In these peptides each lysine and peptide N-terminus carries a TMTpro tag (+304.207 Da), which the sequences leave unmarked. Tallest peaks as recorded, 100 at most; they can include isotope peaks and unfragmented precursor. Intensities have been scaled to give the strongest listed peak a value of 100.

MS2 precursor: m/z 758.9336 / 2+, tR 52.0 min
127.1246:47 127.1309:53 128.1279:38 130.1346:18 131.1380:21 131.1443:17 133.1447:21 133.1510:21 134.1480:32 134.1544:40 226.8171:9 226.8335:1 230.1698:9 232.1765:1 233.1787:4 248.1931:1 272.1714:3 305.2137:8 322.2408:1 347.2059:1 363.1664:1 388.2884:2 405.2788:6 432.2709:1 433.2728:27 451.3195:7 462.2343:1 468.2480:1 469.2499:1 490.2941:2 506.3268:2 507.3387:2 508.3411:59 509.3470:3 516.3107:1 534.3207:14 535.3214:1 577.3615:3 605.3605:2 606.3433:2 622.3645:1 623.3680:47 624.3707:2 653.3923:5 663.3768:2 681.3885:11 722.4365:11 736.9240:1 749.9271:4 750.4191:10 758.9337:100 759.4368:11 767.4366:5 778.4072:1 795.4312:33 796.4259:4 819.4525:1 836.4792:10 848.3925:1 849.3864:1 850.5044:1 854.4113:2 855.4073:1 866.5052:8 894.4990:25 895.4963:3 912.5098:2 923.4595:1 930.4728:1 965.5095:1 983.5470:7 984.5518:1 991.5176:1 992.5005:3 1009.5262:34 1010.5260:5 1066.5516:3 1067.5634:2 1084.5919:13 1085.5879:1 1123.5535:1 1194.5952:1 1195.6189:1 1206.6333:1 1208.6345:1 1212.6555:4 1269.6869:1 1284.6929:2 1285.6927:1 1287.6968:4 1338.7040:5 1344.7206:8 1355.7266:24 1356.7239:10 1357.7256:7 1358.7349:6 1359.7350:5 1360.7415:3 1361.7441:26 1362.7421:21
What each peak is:
451.3195	y_1
508.3411	y_2
623.3680	y_3
722.4365	y_4
836.4792	y_5
983.5470	y_6
1084.5919	y_7
433.2728	b_1
534.3207	b_2
681.3885	b_3
795.4312	b_4
894.4990	b_5
1009.5262	b_6
1066.5516	b_7
605.3605	y_3-H2O
606.3433	y_3-NH3
819.4525	y_5-NH3
516.3107	b_2-H2O
663.3768	b_3-H2O
778.4072	b_4-NH3
991.5176	b_6-H2O
992.5005	b_6-NH3
405.2788	a_1
506.3268	a_2
653.3923	a_3
767.4366	a_4
866.5052	a_5
749.9271	precursor-H2O²⁺
750.4191	precursor-NH3²⁺
758.9337	precursor²⁺
363.1664	internal TFN
462.2343	internal TFNV
305.2137	tag ion
127.1246	tag reporter
127.1309	tag reporter
128.1279	tag reporter
130.1346	tag reporter
131.1380	tag reporter
131.1443	tag reporter
133.1447	tag reporter
133.1510	tag reporter
134.1480	tag reporter
134.1544	tag reporter
509.3470	y_2 M+1
535.3214	b_2 M+1
624.3707	y_3 M+1
759.4368	precursor²⁺ M+1
895.4963	b_5 M+1
984.5518	y_6 M+1
1010.5260	b_6 M+1
1067.5634	b_7 M+1
1085.5879	y_7 M+1
Candidate sequences: {"QTFNVN(deam)GK": "99%"}
Molecular formula: C55[13C]14H111N13[15N]4O20 | Backbone bonds with an ion: 7 of 7 | Protein match: DNA-directed RNA polymerase subunit beta' (rpoC, Q6MJ10) | Position in protein: 691-698 | Protein's organism: Bdellovibrio bacteriovorus | Order not fixed by the main ion series: none

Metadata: Proteins were cut into peptides with trypsin. For these measurements the instrument was Orbitrap Fusion Lumos.